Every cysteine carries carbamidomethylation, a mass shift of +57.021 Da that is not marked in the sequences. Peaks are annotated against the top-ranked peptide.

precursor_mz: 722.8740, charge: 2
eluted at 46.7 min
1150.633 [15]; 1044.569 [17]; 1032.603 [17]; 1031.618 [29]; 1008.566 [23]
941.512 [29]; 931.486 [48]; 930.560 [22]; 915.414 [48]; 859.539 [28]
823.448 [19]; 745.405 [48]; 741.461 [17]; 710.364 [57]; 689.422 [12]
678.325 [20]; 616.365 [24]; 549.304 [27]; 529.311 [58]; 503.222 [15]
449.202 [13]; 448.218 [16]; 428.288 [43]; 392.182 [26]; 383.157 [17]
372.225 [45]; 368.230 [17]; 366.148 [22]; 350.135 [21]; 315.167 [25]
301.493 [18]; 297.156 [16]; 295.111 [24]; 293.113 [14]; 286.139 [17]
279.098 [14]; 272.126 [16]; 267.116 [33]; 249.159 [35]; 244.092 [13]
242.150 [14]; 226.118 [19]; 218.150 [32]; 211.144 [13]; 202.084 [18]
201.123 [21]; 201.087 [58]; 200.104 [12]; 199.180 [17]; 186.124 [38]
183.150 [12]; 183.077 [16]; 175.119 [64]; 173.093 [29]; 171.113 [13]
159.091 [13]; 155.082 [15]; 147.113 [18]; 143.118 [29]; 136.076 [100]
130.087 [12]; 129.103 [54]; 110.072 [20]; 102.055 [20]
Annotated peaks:
m/z 147.113: y1
m/z 218.150: y2
m/z 428.288: y4
m/z 616.365: y6
m/z 745.405: y7
m/z 931.486: y8
m/z 1044.569: y9
m/z 201.087: b2
m/z 272.126: b3
m/z 129.103: y1-H2O
m/z 130.087: y1-NH3
m/z 201.123: y2-NH3
m/z 183.077: b2-H2O
m/z 383.157: b4-H2O
m/z 102.055: a1
m/z 173.093: a2
m/z 286.139: int TSP
m/z 159.091: imm. W
Likeliest peptide: EAAELWETSPIAK
ID confidence: high
Mods: none
Molecular formula: C65H101N15O22
Monoisotopic mass: 1443.7246 Da
Backbone bonds with an ion: 9 of 12
Protein: Glutamine synthetase family protein (OGH68_06730, A0ABY6I2R4)
Position in protein: 404-416
Organism: Streptomyces peucetius
Neutral mass: 1443.733 Da

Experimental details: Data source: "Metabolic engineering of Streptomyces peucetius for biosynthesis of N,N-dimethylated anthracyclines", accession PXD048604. The sample was sourced from Streptomyces peucetius subsp. caesius. Digestion of the proteins employed trypsin. Acquisition: HCD on Q Exactive HF.